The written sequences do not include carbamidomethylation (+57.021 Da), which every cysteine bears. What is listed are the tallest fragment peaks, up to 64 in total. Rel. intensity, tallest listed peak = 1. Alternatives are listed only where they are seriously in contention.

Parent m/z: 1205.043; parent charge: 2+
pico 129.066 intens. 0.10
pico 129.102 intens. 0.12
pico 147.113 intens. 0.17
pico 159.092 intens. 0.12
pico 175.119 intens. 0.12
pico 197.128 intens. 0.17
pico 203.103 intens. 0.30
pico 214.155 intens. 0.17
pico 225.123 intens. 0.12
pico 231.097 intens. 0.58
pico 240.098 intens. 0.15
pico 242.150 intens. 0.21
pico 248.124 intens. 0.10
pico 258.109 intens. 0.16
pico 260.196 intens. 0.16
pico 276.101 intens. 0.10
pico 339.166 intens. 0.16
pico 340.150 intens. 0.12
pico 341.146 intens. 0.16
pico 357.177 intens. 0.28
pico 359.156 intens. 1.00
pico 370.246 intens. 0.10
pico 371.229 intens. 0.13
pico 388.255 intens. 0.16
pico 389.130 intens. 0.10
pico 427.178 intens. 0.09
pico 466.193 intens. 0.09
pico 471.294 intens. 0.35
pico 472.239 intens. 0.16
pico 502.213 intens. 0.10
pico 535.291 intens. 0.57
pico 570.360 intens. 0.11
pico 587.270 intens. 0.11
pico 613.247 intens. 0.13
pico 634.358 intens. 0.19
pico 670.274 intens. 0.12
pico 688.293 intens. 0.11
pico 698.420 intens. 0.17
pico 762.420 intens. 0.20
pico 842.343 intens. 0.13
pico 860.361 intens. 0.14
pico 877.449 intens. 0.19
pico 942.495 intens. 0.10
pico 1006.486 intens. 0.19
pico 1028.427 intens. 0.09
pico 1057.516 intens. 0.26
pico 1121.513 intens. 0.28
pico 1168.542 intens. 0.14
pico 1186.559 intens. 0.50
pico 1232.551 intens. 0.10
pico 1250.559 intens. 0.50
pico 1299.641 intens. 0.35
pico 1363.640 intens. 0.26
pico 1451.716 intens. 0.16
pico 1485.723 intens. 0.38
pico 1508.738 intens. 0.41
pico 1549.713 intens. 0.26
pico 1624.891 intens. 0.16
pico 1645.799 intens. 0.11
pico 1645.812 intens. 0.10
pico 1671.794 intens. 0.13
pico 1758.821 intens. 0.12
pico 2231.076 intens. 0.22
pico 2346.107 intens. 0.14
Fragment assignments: y1 +K (147.113) | y2 +L (260.196) | y3 +Q (388.255) | y4 +M[+15.9949] (535.291) | y5 +V (634.358) | y6 +Q (762.420) | y7 +D (877.449) | y8 +E (1006.486) | y9 +D (1121.513) | y10 +E (1250.559) | y11 +I (1363.640) | y12 +W (1549.713) | b2 +TE (231.097) | b3 +Q (359.156) | b4 +L (472.239) | b5 +D (587.270) | b8 +SGE (860.361) | y1-H2O (129.102) | y3-H2O (370.246) | y3-NH3 (371.229) | y4-CH4SO (471.294) | y5-CH4SO (570.360) | y6-CH4SO (698.420) | y9-CH4SO (1057.516) | y10-CH4SO (1186.559) | y10-H2O (1232.551) | y11-CH4SO (1299.641) | y12-CH4SO (1485.723) | y14-CH4SO (1671.794) | y15-CH4SO (1758.821) | b3-H2O (341.146) | b9-H2O (1028.427) | a2 (203.103) | QL-CO internal (214.155) | EQ-H2O internal (240.098) | QL internal (242.150) | EQ internal (258.109) | M[+15.9949]Q internal (276.101) | QLD internal (357.177) | DSGE internal (389.130) | imm(W) (159.092)
Candidate sequences:
1. TEQLDSGEWIEDEDQVM[+15.9949]QLK (confidence 99%)
Molecular formula: C101H157N25O41S
Monoisotopic mass: 2408.0690 Da
Matched intensity: 75%
Measured neutral mass: 2408.071 Da
Residues the ladder does not order: T1-E2, S6-E8

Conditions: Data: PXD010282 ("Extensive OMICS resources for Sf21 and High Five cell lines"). Species in the dataset: Spodoptera frugiperda and Trichoplusia ni. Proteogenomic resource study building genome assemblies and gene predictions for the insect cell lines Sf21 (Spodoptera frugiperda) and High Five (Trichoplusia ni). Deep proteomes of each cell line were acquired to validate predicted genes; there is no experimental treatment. Experimental condition: strain: Sf21; material: cells; extract: tryptic peptides, high pH reversed-phase prefractionated; method: MaxQuant Andromeda peak list, HCD FTMS. Digest: trypsin. Processing: isotope clusters collapsed and converted to charge 1; other peaks left as measured.